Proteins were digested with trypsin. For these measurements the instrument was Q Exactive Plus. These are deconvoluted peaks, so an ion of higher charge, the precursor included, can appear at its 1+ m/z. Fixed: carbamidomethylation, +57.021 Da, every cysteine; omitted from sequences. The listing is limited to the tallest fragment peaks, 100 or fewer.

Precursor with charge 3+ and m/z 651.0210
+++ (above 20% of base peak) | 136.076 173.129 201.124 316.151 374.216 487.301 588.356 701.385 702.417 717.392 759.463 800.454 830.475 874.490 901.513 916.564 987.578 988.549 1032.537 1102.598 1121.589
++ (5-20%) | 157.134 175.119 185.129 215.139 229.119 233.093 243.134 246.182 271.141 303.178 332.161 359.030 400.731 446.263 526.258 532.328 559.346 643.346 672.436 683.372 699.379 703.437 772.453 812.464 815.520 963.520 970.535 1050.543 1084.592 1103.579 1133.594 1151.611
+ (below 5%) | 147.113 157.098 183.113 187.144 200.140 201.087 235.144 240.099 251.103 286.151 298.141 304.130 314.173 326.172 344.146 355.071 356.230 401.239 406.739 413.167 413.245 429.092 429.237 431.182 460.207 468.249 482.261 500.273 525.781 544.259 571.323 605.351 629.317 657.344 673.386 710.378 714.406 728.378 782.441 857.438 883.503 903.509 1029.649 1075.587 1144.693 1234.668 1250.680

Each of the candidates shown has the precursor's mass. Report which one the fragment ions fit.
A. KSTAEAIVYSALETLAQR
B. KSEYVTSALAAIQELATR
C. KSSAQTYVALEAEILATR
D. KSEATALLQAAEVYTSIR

KSTAEAIVYSALETLAQR, candidate A.

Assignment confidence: 99%
Assigned peaks:
m/z 136.076: Imm-Y
m/z 157.134: internal AI-CO
m/z 175.119: y1
m/z 185.129: internal AI
m/z 187.144: internal TL-CO
m/z 201.087: internal AE
m/z 215.139: internal TL
m/z 233.093: internal YS-H2O
m/z 243.134: internal LE
m/z 251.103: internal YS
m/z 286.151: y2-NH3
m/z 303.178: y2
m/z 314.173: internal EAI
m/z 374.216: y3
m/z 400.731: b8^2
m/z 406.739: y7-H2O^2
m/z 482.261: b9^2
m/z 487.301: y4
m/z 525.781: b10^2
m/z 571.323: y5-NH3
m/z 673.386: y12-H2O^2
m/z 683.372: b7-H2O
m/z 699.379: y6-H2O
m/z 701.385: b7
m/z 717.392: y6
m/z 782.441: b8-H2O
m/z 800.454: b8
m/z 812.464: y7-H2O
m/z 830.475: y7
m/z 883.503: y8-H2O
m/z 901.513: y8
m/z 963.520: b9
m/z 970.535: y9-H2O
m/z 988.549: y9
m/z 1032.537: b10-H2O
m/z 1050.543: b10
m/z 1103.579: b11-H2O
m/z 1121.589: b11
m/z 1133.594: y10-H2O
m/z 1151.611: y10
m/z 1234.668: b12
m/z 1250.680: y11